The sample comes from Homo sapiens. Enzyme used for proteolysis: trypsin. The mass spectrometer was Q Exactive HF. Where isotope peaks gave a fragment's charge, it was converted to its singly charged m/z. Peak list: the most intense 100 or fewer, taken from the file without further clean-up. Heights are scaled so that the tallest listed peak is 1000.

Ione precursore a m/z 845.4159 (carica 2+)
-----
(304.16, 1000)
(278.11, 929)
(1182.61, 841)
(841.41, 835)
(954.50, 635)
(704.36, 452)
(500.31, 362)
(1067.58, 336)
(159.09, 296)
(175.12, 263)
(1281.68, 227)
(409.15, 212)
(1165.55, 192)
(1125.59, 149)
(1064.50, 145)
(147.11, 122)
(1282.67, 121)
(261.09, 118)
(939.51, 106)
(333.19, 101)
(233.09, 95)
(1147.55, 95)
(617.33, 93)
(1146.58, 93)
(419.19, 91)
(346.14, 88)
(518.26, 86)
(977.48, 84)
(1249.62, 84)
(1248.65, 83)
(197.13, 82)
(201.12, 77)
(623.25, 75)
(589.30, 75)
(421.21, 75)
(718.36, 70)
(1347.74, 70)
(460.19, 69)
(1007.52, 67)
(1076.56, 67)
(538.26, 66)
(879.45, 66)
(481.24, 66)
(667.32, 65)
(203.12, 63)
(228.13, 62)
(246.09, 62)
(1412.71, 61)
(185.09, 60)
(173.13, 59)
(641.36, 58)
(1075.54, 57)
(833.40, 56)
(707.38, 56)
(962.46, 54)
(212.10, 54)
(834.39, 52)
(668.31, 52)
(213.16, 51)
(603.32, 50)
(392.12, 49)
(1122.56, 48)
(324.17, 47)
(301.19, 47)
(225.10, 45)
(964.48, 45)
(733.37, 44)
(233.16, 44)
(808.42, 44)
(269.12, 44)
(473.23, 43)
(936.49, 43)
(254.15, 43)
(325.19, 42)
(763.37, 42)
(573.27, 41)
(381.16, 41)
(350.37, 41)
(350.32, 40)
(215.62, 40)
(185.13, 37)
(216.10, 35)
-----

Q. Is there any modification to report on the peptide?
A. No, none.

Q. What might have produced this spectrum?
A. {"YNMVDIIHSVVDER": 0.99}

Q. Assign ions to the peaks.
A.
175.12	y1
225.10	internal HS
246.09	internal NM
261.09	b2-NH3
278.11	b2
304.16	y2
324.17	internal HSV
346.14	internal MVD
381.16	a3
392.12	b3-NH3
409.15	b3
419.19	y3
421.21	y7++
460.19	internal NMVD
518.26	y4
617.33	y5
623.25	b5
704.36	y6
841.41	y7
936.49	y8-H2O
954.50	y8
1067.58	y9
1182.61	y10
1281.68	y11
1412.71	y12

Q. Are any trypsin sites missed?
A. No.

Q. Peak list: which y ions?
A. y1, y2, y3, y4, y5, y6, y7, y8, y9, y10, y11 and y12.

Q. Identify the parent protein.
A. Propionyl-CoA carboxylase beta chain, mitochondrial (PCCB, P05166), residues 314 to 327.